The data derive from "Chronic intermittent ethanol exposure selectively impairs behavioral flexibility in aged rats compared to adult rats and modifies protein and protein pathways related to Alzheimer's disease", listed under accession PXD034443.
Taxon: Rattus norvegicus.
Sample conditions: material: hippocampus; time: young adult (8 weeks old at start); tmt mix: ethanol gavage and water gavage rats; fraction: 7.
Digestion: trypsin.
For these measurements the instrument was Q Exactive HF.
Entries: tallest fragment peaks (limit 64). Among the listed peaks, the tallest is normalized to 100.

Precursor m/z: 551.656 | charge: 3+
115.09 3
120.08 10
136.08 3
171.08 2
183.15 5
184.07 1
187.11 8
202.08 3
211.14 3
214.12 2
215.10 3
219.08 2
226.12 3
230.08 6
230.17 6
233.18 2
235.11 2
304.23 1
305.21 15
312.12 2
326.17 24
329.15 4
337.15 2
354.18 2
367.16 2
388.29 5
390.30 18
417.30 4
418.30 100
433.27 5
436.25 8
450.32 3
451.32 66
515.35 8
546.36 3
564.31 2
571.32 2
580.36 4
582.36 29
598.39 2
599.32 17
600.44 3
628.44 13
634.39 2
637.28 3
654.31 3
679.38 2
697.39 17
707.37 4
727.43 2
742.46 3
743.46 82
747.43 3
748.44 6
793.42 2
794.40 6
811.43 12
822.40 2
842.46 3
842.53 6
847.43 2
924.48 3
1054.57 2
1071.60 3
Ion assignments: 451.32 [y1]; 582.36 [y2]; 697.39 [y3]; 811.43 [y4]; 418.30 [b1]; 515.35 [b2]; 628.44 [b3]; 743.46 [b4]; 842.53 [b5]; 1071.60 [b7]; 679.38 [y3-H2O]; 793.42 [y4-H2O]; 794.40 [y4-NH3]; 1054.57 [b7-NH3]; 390.30 [a1]; 600.44 [a3]; 183.15 [internal-PL-CO]; 187.11 [internal-DV-CO]; 202.08 [internal-ND-CO]; 211.14 [internal-PL]; 214.12 [internal-VN]; 215.10 [internal-DV]; 230.08 [internal-ND]; 326.17 [internal-PLD]; 329.15 [internal-DVN]; 654.31 [internal-PLDVND]; 305.21 [cleaved tag]
Candidates, best first:
- (+304.21)-IPLDVNDMK(+304.21)	99%
Molecular formula: C61[13C]14H127N13[15N]4O21S
Monoisotopic mass: 1651.9464 Da
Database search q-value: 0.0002
Protein match: Cysteine desulfurase (Nfs1, Q99P39)
Organism: Rattus norvegicus
Order not shown by the fragments: none